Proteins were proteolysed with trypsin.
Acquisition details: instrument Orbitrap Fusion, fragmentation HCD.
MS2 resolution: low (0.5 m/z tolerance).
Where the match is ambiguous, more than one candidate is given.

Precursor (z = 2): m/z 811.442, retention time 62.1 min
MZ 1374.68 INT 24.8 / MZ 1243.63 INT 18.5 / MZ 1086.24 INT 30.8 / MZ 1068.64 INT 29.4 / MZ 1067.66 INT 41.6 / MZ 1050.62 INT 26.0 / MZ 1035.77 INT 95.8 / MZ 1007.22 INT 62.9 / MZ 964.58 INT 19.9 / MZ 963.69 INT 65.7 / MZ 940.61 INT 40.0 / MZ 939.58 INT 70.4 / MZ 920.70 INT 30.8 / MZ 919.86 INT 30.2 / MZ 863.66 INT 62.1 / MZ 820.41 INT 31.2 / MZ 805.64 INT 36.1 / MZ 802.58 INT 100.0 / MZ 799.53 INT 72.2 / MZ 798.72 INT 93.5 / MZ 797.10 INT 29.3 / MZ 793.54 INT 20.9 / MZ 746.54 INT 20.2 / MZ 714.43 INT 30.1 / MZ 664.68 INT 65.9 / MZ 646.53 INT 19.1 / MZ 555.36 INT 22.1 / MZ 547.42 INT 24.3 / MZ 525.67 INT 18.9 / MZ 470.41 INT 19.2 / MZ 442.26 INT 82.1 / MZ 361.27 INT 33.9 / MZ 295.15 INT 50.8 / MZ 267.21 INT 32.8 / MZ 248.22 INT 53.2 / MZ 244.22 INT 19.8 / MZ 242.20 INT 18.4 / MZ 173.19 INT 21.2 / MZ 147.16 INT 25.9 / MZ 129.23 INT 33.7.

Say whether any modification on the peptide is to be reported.
Modifications to report: none.

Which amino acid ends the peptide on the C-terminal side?
Lysine, symbol K.

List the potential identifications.
MYFIQHGVVSVLTK (99%)

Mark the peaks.
| m/z | ion |
|---|---|
| 442.26 | b3 |
| 939.58 | y9 |
| 664.68 | y12(2+) |
| 248.22 | y2 |
| 295.15 | b2 |
| 1067.66 | y10 |
| 940.61 | y9 iso1 |
| 361.27 | y3 |
| 129.23 | y1-18 |
| 267.21 | a2 |
| 820.41 | b6 |
| 1068.64 | y10 iso1 |
| 1050.62 | y10-17 |
| 147.16 | y1 |
| 1374.68 | b12 |
| 547.42 | y5 |
| 555.36 | b4 |
| 470.41 | y9(2+) |
| 646.53 | y6 |
| 1243.63 | b11-18 |

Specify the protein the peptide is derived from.
Potassium/sodium hyperpolarization-activated cyclic nucleotide-gated channel 2 (Hcn2, O88703), residues 554 to 567 (shared; other genes: 1).

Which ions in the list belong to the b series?
b2, b3, b4, b6 and b12.

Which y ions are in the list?
y1, y2, y3, y5, y6, y9, y10 and y12.

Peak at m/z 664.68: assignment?
At m/z 664.68 the ion is y12(2+), which denotes the last 12 residues (FIQHGVVSVLTK), charge 2+.